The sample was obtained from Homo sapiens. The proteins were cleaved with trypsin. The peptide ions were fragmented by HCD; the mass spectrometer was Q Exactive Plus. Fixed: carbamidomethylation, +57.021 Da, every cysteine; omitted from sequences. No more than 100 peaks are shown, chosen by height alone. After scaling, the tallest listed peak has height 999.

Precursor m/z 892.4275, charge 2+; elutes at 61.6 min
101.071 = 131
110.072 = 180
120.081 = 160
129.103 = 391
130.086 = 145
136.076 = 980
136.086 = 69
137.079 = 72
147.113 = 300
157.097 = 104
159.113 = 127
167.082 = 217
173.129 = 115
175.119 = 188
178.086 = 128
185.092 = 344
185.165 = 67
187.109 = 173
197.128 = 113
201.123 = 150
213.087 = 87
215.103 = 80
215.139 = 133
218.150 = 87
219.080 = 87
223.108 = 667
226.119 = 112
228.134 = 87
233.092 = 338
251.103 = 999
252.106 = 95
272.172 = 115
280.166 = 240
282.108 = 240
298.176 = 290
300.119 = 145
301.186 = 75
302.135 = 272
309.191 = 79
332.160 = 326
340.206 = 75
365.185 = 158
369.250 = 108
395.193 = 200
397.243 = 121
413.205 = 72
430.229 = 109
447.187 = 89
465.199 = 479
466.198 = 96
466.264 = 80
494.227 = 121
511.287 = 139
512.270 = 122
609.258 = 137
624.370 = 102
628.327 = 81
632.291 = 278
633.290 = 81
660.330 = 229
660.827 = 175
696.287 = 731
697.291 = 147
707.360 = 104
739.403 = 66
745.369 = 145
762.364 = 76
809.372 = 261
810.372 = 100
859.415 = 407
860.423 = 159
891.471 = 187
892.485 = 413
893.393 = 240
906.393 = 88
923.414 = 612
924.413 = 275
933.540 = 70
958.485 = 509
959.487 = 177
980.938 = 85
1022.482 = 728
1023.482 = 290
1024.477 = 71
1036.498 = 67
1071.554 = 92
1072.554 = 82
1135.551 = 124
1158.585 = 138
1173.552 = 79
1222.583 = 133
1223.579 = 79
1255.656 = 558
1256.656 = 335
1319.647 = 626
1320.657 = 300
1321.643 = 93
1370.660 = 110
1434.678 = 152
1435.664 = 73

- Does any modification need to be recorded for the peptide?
  Yes, the peptide bears oxidation on M14.

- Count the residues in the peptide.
  Number of residues: 16.

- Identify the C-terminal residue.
  Lysine, written K.

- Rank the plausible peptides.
  * YSVDPSIVNISDEM[+15.9949]AK 0.99

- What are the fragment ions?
  * 251.10 = b2
* 136.08 = Y immonium
* 696.29 = y6
* 1022.48 = y9
* 223.11 = a2
* 1319.65 = y12
* 923.41 = y8
* 1255.66 = y12-CH4SO
* 958.49 = y9-CH4SO
* 465.20 = b4
* 859.42 = y8-CH4SO
* 129.10 = y1-H2O
* 185.09 = internal PS
* 233.09 = b2-H2O
* 1256.66 = y12-CH4SO iso1
* 332.16 = b3-H2O
* 147.11 = y1
* 1320.66 = y12 iso1
* 1023.48 = y9 iso1
* 298.18 = internal PSI
* 632.29 = y6-CH4SO
* 924.41 = y8 iso1
* 302.14 = internal SVD
* 809.37 = y7
* 282.11 = internal DPS-H2O
* 280.17 = internal PSI-H2O
* 660.33 = y12^2
* 167.08 = internal PS-H2O
* 959.49 = y9-CH4SO iso1
* 660.83 = y12^2 iso1
* 187.11 = internal SV
* 860.42 = precursor-CH4SO^2
* 365.19 = y3
* 1434.68 = y13
* 201.12 = y2-NH3
* 697.29 = y6 iso1
* 745.37 = y7-CH4SO
* 300.12 = internal DPS
* 130.09 = y1-NH3
* 511.29 = internal PSIVN
* 609.26 = y5
* 159.11 = internal SV-CO
* 494.23 = y4
* 397.24 = internal PSIV
* 430.23 = y4-CH4SO
* 157.10 = internal PS-CO
* 624.37 = internal PSIVNI
* 810.37 = y7 iso1
* 466.20 = b4 iso1
* 252.11 = b2 iso1
* 447.19 = b4-H2O
* 906.39 = y8-NH3
* 213.09 = internal DP
* 219.08 = internal M[+15.9949]A
* 218.15 = y2
* 228.13 = internal NI
* 628.33 = y12-CH4SO^2
* 633.29 = y6-CH4SO iso1
* 215.10 = internal VD
* 762.36 = b7
* 301.19 = y3-CH4SO
* 413.21 = internal DPSI
* 137.08 = Y immonium iso1
* 1024.48 = y9 iso2

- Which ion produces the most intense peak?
  m/z 251.103 corresponds to b2, i.e. the first 2 residues (YS), charge 1+.

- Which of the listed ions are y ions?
  y1, y2, y3, y4, y5, y6, y7, y8, y9, y12 and y13.

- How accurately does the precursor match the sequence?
  m/z calculated: 892.4246. Resulting error: +3.3 ppm.